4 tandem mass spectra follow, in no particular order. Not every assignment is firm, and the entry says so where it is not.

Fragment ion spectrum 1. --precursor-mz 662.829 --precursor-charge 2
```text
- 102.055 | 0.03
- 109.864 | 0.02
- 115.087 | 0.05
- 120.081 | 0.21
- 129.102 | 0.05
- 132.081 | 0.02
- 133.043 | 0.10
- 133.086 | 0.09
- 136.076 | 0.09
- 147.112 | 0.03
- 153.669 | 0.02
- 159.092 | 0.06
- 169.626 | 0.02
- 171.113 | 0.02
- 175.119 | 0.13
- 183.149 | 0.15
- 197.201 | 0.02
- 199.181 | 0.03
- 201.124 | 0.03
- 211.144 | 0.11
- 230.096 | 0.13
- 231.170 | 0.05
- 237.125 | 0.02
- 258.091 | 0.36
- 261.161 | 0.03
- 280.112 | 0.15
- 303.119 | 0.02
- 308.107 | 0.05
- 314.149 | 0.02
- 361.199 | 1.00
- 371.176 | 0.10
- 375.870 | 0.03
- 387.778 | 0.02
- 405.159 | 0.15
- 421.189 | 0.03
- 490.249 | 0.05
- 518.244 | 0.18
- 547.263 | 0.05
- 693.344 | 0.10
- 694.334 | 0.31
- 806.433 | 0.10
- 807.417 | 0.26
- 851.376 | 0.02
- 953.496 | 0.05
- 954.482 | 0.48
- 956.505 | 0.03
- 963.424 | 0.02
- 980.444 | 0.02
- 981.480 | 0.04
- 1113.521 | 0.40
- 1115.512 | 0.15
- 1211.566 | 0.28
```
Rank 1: LPC(+57.02)FIFAN(+0.98)WR
Reliability: high, 99%
Matched intensity: 73%; Bond coverage: 8 of 9; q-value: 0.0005; Observed mass: 1323.643 Da; Order taken from the database: A7-N8
Fragment ions:
```text
- 102.055 | 0.03 <none>
- 109.864 | 0.02 <none>
- 115.087 | 0.05 <none>
- 120.081 | 0.21 <Imm-F>
- 129.102 | 0.05 <none>
- 132.081 | 0.02 <none>
- 133.043 | 0.10 <Imm-C(cam)>
- 133.086 | 0.09 <none>
- 136.076 | 0.09 <none>
- 147.112 | 0.03 <none>
- 153.669 | 0.02 <none>
- 159.092 | 0.06 <Imm-W>
- 169.626 | 0.02 <none>
- 171.113 | 0.02 <none>
- 175.119 | 0.13 <y1>
- 183.149 | 0.15 <a2>
- 197.201 | 0.02 <none>
- 199.181 | 0.03 <none>
- 201.124 | 0.03 <none>
- 211.144 | 0.11 <b2>
- 230.096 | 0.13 <internal-PC(+57.02)-CO>
- 231.170 | 0.05 <none>
- 237.125 | 0.02 <none>
- 258.091 | 0.36 <internal-PC(+57.02)>
- 261.161 | 0.03 <internal-FI>
- 280.112 | 0.15 <internal-C(+57.02)F-CO>
- 303.119 | 0.02 <none>
- 308.107 | 0.05 <internal-C(+57.02)F>
- 314.149 | 0.02 <none>
- 361.199 | 1.00 <y2>
- 371.176 | 0.10 <b3>
- 375.870 | 0.03 <none>
- 387.778 | 0.02 <none>
- 405.159 | 0.15 <internal-PC(+57.02)F>
- 421.189 | 0.03 <internal-C(+57.02)FI>
- 490.249 | 0.05 <a4>
- 518.244 | 0.18 <b4>
- 547.263 | 0.05 <y4>
- 693.344 | 0.10 <none>
- 694.334 | 0.31 <y5>
- 806.433 | 0.10 <none>
- 807.417 | 0.26 <y6>
- 851.376 | 0.02 <none>
- 953.496 | 0.05 <none>
- 954.482 | 0.48 <y7>
- 956.505 | 0.03 <none>
- 963.424 | 0.02 <none>
- 980.444 | 0.02 <none>
- 981.480 | 0.04 <none>
- 1113.521 | 0.40 <none>
- 1115.512 | 0.15 <none>
- 1211.566 | 0.28 <y9>
```

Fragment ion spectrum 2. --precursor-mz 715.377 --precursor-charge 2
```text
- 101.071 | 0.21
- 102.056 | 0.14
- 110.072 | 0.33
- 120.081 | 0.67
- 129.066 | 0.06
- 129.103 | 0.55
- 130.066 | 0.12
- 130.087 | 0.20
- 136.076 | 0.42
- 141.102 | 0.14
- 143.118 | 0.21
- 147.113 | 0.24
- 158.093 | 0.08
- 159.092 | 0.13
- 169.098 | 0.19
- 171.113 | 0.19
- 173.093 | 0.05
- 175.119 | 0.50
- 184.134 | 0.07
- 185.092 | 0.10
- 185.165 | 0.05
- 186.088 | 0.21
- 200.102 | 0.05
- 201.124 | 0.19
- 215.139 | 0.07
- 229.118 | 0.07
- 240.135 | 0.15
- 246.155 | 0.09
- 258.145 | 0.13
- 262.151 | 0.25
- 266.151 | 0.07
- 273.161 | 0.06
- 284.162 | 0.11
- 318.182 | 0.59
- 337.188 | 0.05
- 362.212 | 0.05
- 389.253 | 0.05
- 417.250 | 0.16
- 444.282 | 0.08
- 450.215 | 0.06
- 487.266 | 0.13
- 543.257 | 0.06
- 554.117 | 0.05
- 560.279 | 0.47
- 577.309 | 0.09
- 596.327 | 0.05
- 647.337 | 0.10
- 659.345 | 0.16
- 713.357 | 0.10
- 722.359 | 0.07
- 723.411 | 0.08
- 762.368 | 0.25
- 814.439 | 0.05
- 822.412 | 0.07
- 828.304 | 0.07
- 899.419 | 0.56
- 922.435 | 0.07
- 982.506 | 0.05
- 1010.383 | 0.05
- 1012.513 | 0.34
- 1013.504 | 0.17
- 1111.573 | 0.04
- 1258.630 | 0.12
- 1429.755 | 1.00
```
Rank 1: GIFVLHDAETAQK as its M+1 isotope
Reliability: high, 99%
Matched intensity: 46%; Bond coverage: 8 of 12; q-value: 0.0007; Observed mass: 1428.739 Da (M+1 peak); Order taken from the database: G1-I2, A8-E9, T10-Q12
Fragment ions:
```text
- 101.071 | 0.21 <Imm-Q>
- 102.056 | 0.14 <Imm-E>
- 110.072 | 0.33 <Imm-H>
- 120.081 | 0.67 <Imm-F>
- 129.066 | 0.06 <none>
- 129.103 | 0.55 <y1-H2O>
- 130.066 | 0.12 <none>
- 130.087 | 0.20 <y1-NH3>
- 136.076 | 0.42 <none>
- 141.102 | 0.14 <none>
- 143.118 | 0.21 <a2>
- 147.113 | 0.24 <y1>
- 158.093 | 0.08 <none>
- 159.092 | 0.13 <none>
- 169.098 | 0.19 <none>
- 171.113 | 0.19 <b2>
- 173.093 | 0.05 <none>
- 175.119 | 0.50 <none>
- 184.134 | 0.07 <none>
- 185.092 | 0.10 <none>
- 185.165 | 0.05 <none>
- 186.088 | 0.21 <none>
- 200.102 | 0.05 <none>
- 201.124 | 0.19 <none>
- 215.139 | 0.07 <none>
- 229.118 | 0.07 <none>
- 240.135 | 0.15 <none>
- 246.155 | 0.09 <none>
- 258.145 | 0.13 <y2-NH3>
- 262.151 | 0.25 <none>
- 266.151 | 0.07 <none>
- 273.161 | 0.06 <none>
- 284.162 | 0.11 <none>
- 318.182 | 0.59 <b3>
- 337.188 | 0.05 <none>
- 362.212 | 0.05 <none>
- 389.253 | 0.05 <a4>
- 417.250 | 0.16 <b4>
- 444.282 | 0.08 <none>
- 450.215 | 0.06 <y8^2+>
- 487.266 | 0.13 <none>
- 543.257 | 0.06 <none>
- 554.117 | 0.05 <none>
- 560.279 | 0.47 <none>
- 577.309 | 0.09 <none>
- 596.327 | 0.05 <none>
- 647.337 | 0.10 <y6>
- 659.345 | 0.16 <none>
- 713.357 | 0.10 <none>
- 722.359 | 0.07 <none>
- 723.411 | 0.08 <none>
- 762.368 | 0.25 <y7>
- 814.439 | 0.05 <none>
- 822.412 | 0.07 <none>
- 828.304 | 0.07 <none>
- 899.419 | 0.56 <y8>
- 922.435 | 0.07 <none>
- 982.506 | 0.05 <b9>
- 1010.383 | 0.05 <none>
- 1012.513 | 0.34 <y9>
- 1013.504 | 0.17 <none>
- 1111.573 | 0.04 <y10>
- 1258.630 | 0.12 <y11>
- 1429.755 | 1.00 <none>
```

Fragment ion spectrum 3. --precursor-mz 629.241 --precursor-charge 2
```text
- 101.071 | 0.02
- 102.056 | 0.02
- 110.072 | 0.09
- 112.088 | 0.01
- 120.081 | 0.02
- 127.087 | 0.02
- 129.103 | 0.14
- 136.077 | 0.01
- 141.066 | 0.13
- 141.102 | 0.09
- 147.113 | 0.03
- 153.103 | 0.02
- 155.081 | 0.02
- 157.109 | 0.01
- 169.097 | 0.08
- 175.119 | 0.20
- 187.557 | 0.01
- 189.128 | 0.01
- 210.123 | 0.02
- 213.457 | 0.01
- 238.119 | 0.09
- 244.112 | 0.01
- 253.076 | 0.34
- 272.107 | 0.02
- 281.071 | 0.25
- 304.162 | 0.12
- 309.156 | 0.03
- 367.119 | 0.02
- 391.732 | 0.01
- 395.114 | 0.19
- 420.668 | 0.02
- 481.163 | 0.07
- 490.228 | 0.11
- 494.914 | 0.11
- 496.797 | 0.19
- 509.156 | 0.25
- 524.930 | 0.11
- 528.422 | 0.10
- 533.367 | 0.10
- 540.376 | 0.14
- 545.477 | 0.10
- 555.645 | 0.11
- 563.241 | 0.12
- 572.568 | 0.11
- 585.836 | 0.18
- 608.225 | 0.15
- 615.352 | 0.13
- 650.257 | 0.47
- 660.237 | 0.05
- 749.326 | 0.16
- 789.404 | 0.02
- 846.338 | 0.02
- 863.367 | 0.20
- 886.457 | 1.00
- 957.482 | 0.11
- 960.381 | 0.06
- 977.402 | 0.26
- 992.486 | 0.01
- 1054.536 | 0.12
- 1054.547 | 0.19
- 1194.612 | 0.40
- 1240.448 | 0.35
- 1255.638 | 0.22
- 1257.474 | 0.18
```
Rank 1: C(+39.99)HNNVC(+57.02)GEER
Reliability: medium, 75%
Observed mass: 1256.467 Da
Fragment ions:
```text
- 101.071 | 0.02 <none>
- 102.056 | 0.02 <Imm-E>
- 110.072 | 0.09 <Imm-H>
- 112.088 | 0.01 <Imm-R-NH3>
- 120.081 | 0.02 <none>
- 127.087 | 0.02 <none>
- 129.103 | 0.14 <none>
- 136.077 | 0.01 <none>
- 141.066 | 0.13 <none>
- 141.102 | 0.09 <none>
- 147.113 | 0.03 <none>
- 153.103 | 0.02 <none>
- 155.081 | 0.02 <none>
- 157.109 | 0.01 <y1-H2O>
- 169.097 | 0.08 <none>
- 175.119 | 0.20 <y1>
- 187.557 | 0.01 <none>
- 189.128 | 0.01 <none>
- 210.123 | 0.02 <none>
- 213.457 | 0.01 <none>
- 238.119 | 0.09 <none>
- 244.112 | 0.01 <none>
- 253.076 | 0.34 <a2>
- 272.107 | 0.02 <none>
- 281.071 | 0.25 <b2>
- 304.162 | 0.12 <y2>
- 309.156 | 0.03 <none>
- 367.119 | 0.02 <a3>
- 391.732 | 0.01 <none>
- 395.114 | 0.19 <b3>
- 420.668 | 0.02 <none>
- 481.163 | 0.07 <a4>
- 490.228 | 0.11 <y4>
- 494.914 | 0.11 <none>
- 496.797 | 0.19 <none>
- 509.156 | 0.25 <b4>
- 524.930 | 0.11 <none>
- 528.422 | 0.10 <none>
- 533.367 | 0.10 <none>
- 540.376 | 0.14 <none>
- 545.477 | 0.10 <none>
- 555.645 | 0.11 <none>
- 563.241 | 0.12 <none>
- 572.568 | 0.11 <none>
- 585.836 | 0.18 <none>
- 608.225 | 0.15 <b5>
- 615.352 | 0.13 <none>
- 650.257 | 0.47 <y5>
- 660.237 | 0.05 <none>
- 749.326 | 0.16 <y6>
- 789.404 | 0.02 <none>
- 846.338 | 0.02 <y7-NH3>
- 863.367 | 0.20 <y7>
- 886.457 | 1.00 <none>
- 957.482 | 0.11 <none>
- 960.381 | 0.06 <y8-NH3>
- 977.402 | 0.26 <none>
- 992.486 | 0.01 <none>
- 1054.536 | 0.12 <none>
- 1054.547 | 0.19 <none>
- 1194.612 | 0.40 <none>
- 1240.448 | 0.35 <none>
- 1255.638 | 0.22 <none>
- 1257.474 | 0.18 <precursor>
```

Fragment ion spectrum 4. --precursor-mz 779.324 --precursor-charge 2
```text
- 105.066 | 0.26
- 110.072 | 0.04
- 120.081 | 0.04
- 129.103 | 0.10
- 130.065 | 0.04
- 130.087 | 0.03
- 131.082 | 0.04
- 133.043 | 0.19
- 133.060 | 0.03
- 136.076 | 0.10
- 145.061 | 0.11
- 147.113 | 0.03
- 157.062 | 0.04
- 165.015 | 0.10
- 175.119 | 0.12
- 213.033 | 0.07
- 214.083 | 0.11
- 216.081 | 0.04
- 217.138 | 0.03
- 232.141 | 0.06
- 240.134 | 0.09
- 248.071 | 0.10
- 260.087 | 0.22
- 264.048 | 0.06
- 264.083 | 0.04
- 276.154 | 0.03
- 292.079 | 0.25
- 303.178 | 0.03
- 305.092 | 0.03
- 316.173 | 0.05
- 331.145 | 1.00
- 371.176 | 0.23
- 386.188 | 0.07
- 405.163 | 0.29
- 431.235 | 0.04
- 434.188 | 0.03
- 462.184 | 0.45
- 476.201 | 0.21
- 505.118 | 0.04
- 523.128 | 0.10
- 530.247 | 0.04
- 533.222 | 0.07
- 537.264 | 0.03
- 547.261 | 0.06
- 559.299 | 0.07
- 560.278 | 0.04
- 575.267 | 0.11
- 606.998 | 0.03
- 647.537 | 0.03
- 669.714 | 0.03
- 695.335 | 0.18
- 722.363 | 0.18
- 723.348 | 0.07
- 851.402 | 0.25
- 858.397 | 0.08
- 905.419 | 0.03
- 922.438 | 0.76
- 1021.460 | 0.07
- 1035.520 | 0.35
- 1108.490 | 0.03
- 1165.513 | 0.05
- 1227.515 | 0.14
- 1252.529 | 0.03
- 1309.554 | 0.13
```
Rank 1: SC(+57.02)GSGSYYGTFNEK as its M+1 isotope
Reliability: fairly high, 90%
Matched intensity: 16%; Bond coverage: 10 of 13; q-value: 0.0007; Observed mass: 1556.633 Da (M+1 peak); Order taken from the database: S1-C2, G9-T10, F11-N12
Fragment ions:
```text
- 105.066 | 0.26 <none>
- 110.072 | 0.04 <none>
- 120.081 | 0.04 <Imm-F>
- 129.103 | 0.10 <y1-H2O>
- 130.065 | 0.04 <none>
- 130.087 | 0.03 <y1-NH3>
- 131.082 | 0.04 <none>
- 133.043 | 0.19 <Imm-C(cam)>
- 133.060 | 0.03 <none>
- 136.076 | 0.10 <Imm-Y>
- 145.061 | 0.11 <none>
- 147.113 | 0.03 <y1>
- 157.062 | 0.04 <none>
- 165.015 | 0.10 <none>
- 175.119 | 0.12 <none>
- 213.033 | 0.07 <none>
- 214.083 | 0.11 <none>
- 216.081 | 0.04 <none>
- 217.138 | 0.03 <none>
- 232.141 | 0.06 <none>
- 240.134 | 0.09 <none>
- 248.071 | 0.10 <b2>
- 260.087 | 0.22 <none>
- 264.048 | 0.06 <none>
- 264.083 | 0.04 <none>
- 276.154 | 0.03 <y2>
- 292.079 | 0.25 <none>
- 303.178 | 0.03 <none>
- 305.092 | 0.03 <b3>
- 316.173 | 0.05 <none>
- 331.145 | 1.00 <none>
- 371.176 | 0.23 <none>
- 386.188 | 0.07 <none>
- 405.163 | 0.29 <none>
- 431.235 | 0.04 <none>
- 434.188 | 0.03 <none>
- 462.184 | 0.45 <none>
- 476.201 | 0.21 <none>
- 505.118 | 0.04 <none>
- 523.128 | 0.10 <none>
- 530.247 | 0.04 <none>
- 533.222 | 0.07 <none>
- 537.264 | 0.03 <y4>
- 547.261 | 0.06 <none>
- 559.299 | 0.07 <none>
- 560.278 | 0.04 <none>
- 575.267 | 0.11 <none>
- 606.998 | 0.03 <none>
- 647.537 | 0.03 <none>
- 669.714 | 0.03 <none>
- 695.335 | 0.18 <y6>
- 722.363 | 0.18 <none>
- 723.348 | 0.07 <none>
- 851.402 | 0.25 <none>
- 858.397 | 0.08 <y7>
- 905.419 | 0.03 <none>
- 922.438 | 0.76 <none>
- 1021.460 | 0.07 <y8>
- 1035.520 | 0.35 <none>
- 1108.490 | 0.03 <y9>
- 1165.513 | 0.05 <y10>
- 1227.515 | 0.14 <none>
- 1252.529 | 0.03 <none>
- 1309.554 | 0.13 <y12>
```

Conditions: The sample was taken from Trypanosoma brucei. The protease here was trypsin. Acquired on Q Exactive. Note that fragments of known charge are reported as if singly charged.